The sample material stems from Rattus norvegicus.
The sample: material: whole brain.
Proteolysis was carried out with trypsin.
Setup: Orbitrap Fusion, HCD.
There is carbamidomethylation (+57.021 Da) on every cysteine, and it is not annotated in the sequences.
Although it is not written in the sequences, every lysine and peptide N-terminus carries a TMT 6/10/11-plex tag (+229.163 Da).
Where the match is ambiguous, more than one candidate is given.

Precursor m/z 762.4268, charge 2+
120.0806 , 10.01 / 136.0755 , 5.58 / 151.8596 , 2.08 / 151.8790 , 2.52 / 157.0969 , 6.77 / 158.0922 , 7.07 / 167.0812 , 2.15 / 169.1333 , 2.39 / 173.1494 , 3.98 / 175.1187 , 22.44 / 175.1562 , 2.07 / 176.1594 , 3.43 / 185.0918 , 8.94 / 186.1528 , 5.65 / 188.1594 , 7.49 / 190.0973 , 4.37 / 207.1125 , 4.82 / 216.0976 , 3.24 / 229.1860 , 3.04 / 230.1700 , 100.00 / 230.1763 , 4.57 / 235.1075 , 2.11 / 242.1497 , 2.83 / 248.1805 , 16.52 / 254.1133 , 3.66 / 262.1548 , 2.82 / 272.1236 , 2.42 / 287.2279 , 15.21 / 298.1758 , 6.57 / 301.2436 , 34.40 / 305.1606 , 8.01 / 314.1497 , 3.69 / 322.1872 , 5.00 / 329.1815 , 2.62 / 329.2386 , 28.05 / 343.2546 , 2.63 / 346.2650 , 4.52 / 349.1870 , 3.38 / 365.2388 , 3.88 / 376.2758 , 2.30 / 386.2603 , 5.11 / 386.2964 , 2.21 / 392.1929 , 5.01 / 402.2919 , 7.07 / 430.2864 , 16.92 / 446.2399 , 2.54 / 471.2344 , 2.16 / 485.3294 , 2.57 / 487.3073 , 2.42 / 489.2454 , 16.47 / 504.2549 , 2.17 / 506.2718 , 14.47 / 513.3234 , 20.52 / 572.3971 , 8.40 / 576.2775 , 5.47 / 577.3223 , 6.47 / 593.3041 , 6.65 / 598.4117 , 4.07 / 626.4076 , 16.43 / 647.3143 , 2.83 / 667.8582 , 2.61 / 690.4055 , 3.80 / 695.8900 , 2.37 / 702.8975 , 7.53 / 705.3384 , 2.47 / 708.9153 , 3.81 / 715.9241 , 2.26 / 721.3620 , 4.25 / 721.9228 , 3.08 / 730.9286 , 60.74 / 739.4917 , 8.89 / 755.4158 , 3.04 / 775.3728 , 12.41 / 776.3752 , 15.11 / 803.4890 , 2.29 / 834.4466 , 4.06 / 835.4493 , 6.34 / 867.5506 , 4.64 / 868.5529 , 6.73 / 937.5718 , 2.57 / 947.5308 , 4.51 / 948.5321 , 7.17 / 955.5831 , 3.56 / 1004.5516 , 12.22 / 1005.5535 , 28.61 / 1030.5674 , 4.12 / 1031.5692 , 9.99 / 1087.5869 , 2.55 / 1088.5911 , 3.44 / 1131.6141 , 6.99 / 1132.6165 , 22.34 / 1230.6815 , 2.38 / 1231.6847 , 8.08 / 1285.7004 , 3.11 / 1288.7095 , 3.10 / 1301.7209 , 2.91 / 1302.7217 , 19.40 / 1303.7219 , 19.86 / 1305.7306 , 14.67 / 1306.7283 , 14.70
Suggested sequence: VTM(ox)ILQSPSFR (99%)
Chemical formula: C65[13C]4H115N16[15N]O19S
Monoisotopic mass: 1522.8380 Da
Mass error: +0.7 ppm
Bond coverage: 9 of 10
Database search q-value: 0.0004
Source protein: Beta-adducin (Add2, Q05764)
Species: Rattus norvegicus
Residues whose order the peaks leave open: P8-S9
Labelled peaks: 120.08 immonium F, 158.09 y_1-NH3, 175.12 y_1, 230.17 tag ion, 254.11 internal SPS-H2O, 272.12 internal SPS, 301.24 a_1, 305.16 y_2-NH3, 322.19 y_2, 329.18 internal LQS, 329.24 b_1, 392.19 y_3-NH3, 402.29 a_2, 430.29 b_2, 489.25 y_4-NH3, 506.27 y_4, 513.32 b_3-CH4SO, 576.28 y_5-NH3, 577.32 b_3, 593.30 y_5, 626.41 b_4-CH4SO, 690.41 b_4, 721.36 y_6, 739.49 b_5-CH4SO, 803.49 b_5, 834.45 y_7, 867.55 b_6-CH4SO, 947.53 y_8, 1030.57 y_9-CH4SO, 1131.61 y_10-CH4SO